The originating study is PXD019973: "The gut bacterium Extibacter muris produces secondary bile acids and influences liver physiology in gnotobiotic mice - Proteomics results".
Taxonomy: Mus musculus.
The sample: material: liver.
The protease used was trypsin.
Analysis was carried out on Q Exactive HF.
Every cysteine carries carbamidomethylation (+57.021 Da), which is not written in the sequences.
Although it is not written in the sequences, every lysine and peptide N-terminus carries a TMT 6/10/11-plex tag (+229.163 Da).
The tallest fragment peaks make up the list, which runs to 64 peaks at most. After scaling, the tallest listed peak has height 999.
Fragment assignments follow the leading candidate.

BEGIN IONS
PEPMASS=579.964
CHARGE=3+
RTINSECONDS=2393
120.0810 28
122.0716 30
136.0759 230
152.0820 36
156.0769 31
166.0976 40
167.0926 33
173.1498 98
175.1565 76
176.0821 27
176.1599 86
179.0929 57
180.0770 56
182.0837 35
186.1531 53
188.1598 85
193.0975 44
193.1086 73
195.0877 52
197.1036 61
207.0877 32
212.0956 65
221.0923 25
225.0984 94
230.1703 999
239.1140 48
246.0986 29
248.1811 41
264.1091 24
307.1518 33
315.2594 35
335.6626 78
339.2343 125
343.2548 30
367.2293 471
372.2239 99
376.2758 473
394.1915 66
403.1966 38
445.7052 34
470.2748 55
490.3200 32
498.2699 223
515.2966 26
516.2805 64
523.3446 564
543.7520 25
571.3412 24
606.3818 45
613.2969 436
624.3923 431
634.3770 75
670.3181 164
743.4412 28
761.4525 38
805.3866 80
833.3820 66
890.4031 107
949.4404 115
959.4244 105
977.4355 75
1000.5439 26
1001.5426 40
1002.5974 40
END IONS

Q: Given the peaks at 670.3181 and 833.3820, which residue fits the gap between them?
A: For a gap of 163.0639, the match is tyrosine (Y), with residue mass 163.0633.

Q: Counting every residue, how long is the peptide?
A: Number of residues: 11.

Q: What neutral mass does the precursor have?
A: With 1.00728 as the proton mass, (m/z − 1.00728) × 3 = 1736.870 Da.

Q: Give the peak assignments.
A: {"120.0810": "imm. F", "136.0759": "imm. Y", "193.0975": "int GY-CO", "197.1036": "int SH-CO", "207.0877": "int SH-H2O", "221.0923": "int GY", "225.0984": "int SH", "230.1703": "intact tag", "239.1140": "int HT", "307.1518": "b3++", "335.6626": "b4++", "339.2343": "a1+", "367.2293": "b1+", "372.2239": "y4-H2O++", "376.2758": "y1+", "445.7052": "b6++", "470.2748": "a2+", "498.2699": "b2+", "523.3446": "y2+", "606.3818": "y3-H2O+", "613.2969": "b3+", "624.3923": "y3+", "670.3181": "b4+", "743.4412": "y4-H2O+", "761.4525": "y4+", "805.3866": "a5+", "833.3820": "b5+", "890.4031": "b6+", "949.4404": "a7+", "959.4244": "b7-H2O+", "977.4355": "b7+"}

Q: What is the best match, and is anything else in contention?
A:
#1 HMN[+0.9840]GYGSHTFK | 99%

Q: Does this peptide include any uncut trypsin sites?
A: None were missed.

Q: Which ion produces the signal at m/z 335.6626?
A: m/z 335.6626, ion b4++, the first 4 residues (HMNG), charge 2+.

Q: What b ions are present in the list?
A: b1, b2, b3, b4, b5, b6 and b7.